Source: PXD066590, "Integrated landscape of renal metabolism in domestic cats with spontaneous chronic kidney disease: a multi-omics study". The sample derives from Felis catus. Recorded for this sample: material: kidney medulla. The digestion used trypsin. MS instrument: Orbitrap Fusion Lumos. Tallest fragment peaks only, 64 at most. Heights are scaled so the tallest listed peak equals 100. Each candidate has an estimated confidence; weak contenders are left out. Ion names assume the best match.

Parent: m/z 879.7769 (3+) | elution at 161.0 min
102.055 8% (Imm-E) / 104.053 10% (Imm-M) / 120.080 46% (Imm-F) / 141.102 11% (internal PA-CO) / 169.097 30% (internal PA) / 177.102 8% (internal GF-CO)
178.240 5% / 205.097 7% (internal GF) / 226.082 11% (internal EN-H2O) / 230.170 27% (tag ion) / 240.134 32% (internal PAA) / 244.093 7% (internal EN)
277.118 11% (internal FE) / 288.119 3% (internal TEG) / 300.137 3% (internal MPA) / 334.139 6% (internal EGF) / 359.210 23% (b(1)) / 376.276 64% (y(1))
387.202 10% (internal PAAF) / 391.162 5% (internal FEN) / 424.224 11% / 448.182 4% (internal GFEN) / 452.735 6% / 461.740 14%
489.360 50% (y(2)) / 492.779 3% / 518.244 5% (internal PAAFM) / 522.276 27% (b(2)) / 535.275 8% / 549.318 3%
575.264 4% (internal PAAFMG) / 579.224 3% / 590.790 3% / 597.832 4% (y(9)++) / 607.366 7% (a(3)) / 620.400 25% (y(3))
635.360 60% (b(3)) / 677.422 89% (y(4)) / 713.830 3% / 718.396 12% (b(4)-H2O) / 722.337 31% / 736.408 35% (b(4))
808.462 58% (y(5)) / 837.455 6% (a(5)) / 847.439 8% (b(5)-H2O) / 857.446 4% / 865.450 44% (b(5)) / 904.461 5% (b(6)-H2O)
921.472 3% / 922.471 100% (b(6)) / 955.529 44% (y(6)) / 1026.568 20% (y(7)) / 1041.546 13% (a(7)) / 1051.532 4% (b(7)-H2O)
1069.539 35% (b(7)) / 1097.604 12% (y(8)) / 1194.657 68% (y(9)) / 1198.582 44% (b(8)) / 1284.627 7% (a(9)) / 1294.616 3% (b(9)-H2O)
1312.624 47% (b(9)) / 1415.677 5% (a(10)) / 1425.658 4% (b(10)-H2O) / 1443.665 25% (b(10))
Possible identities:
1) [TMT6plex]-EYITEGFENMPAAFMGMLK[TMT6plex] (confident)
Modified residues: a TMT 6/10/11-plex tag on the N-terminus and a TMT 6/10/11-plex tag on K19
Elemental formula: C114[13C]8H187N23[15N]2O33S3
Precursor mass error: -0.2 ppm
Explained intensity: 92%
Bond coverage: 18 of 18
Protein match: Prostaglandin reductase 1 (PTGR1, A0ABI7WG65)
Protein's organism: Felis catus